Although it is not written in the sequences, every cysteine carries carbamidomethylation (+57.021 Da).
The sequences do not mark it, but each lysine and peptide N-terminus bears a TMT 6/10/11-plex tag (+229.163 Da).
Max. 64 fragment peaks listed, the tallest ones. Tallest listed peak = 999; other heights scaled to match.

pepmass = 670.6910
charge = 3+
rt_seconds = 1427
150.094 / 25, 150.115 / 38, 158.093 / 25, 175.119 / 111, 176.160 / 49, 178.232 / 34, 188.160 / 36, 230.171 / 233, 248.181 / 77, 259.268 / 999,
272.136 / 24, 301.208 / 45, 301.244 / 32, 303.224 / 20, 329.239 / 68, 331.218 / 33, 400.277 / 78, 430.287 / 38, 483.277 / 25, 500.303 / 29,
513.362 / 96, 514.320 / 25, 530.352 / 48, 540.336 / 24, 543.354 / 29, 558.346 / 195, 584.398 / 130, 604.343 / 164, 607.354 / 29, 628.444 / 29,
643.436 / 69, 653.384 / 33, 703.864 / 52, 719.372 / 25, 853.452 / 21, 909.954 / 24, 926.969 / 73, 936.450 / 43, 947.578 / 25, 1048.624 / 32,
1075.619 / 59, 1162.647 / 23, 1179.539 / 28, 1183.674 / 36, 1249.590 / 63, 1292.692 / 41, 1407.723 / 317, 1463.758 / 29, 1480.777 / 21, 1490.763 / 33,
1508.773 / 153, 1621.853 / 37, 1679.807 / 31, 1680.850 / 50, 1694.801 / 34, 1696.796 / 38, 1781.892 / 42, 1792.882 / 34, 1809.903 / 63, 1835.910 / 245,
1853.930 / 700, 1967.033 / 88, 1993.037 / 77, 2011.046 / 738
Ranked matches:
* TSGKNESEDTLTNR | good, 90%
Modified residues: only the fixed ones | Elemental formula: C76[13C]8H142N22[15N]2O32 | Mass error: +4.0 ppm | Share of listed intensity explained: 13% | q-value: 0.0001 | Organism: Bacillus subtilis
Assigned peaks: y1-NH3 158.093; y1 175.119; whole tag 230.171; y2-NH3 272.136; a1 303.224; b1 331.218; y5 604.343; b9 2+ 703.864; y6 719.372; b13-NH3 2+ 909.954; b6 1075.619; b7 1162.647

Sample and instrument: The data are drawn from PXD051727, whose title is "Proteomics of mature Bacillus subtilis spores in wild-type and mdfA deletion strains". Sample species: Bacillus subtilis PY79. Experimental condition: strain: PY79; material: mature spores; extract: high pH reversed-phase peptide fraction; fraction: 5. Enzyme used for proteolysis: trypsin. MS/MS acquired on Orbitrap Fusion.